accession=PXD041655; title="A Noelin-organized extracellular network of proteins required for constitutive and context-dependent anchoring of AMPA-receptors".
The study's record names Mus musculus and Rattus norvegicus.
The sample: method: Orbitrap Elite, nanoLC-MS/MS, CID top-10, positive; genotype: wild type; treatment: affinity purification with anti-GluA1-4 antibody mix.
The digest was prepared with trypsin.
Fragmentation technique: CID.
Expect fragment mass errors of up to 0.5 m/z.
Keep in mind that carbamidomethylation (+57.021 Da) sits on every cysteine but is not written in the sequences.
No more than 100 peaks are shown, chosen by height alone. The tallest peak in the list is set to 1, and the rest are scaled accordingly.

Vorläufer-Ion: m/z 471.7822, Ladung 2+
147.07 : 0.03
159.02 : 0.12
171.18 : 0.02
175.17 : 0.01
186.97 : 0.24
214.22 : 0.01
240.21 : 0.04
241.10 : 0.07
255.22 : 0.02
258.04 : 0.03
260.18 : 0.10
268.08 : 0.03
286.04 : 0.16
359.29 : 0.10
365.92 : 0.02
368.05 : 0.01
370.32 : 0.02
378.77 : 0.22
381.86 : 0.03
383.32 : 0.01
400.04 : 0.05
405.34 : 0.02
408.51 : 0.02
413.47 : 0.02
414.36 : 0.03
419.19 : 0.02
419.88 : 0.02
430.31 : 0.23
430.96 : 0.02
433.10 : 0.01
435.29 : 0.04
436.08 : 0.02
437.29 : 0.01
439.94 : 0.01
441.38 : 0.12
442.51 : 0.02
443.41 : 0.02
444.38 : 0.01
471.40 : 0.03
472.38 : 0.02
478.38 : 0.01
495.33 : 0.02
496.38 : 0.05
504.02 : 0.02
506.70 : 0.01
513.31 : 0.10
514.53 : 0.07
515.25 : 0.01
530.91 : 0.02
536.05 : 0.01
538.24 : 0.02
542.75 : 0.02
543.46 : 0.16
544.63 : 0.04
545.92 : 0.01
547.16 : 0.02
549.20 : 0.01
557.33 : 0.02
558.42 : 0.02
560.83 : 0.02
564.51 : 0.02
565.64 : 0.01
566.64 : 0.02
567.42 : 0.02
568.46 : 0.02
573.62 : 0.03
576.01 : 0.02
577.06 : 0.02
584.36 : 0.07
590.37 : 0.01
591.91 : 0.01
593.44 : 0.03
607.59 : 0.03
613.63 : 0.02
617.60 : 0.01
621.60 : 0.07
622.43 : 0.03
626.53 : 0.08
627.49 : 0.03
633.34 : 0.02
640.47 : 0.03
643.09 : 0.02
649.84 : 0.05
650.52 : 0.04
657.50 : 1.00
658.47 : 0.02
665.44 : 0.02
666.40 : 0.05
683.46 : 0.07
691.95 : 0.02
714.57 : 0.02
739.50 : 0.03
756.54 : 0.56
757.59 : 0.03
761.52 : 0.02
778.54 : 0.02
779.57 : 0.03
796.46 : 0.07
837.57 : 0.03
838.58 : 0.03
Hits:
#1 N[+0.9840]AVNLAVLK (0.98)
Modified residues: deamidation on N1 | Molecular formula: C42H75N11O13 | Theoretical neutral mass: 941.5546 Da | Precursor mass error: -5.0 ppm | Share of listed intensity explained: 64% | Cleavages seen: 7 of 8 | Observed mass: 941.550 Da | Order taken from the database: N1-A2
Assigned peaks: 657.50 = y6; 756.54 = y7; 186.97 = b2; 430.31 = y4; 378.77 = y7^2+; 543.46 = y5; 286.04 = b3; 159.02 = a2; 513.31 = b5; 260.18 = y2; 359.29 = y3; 683.46 = b7; 796.46 = b8; 584.36 = b6; 666.40 = b7-17; 544.63 = y5 M+1; 268.08 = b3-18; 757.59 = y7 M+1; 147.07 = y1; 640.47 = y6-17; 739.50 = y7-17; 665.44 = b7-18; 778.54 = b8-18; 658.47 = y6 M+1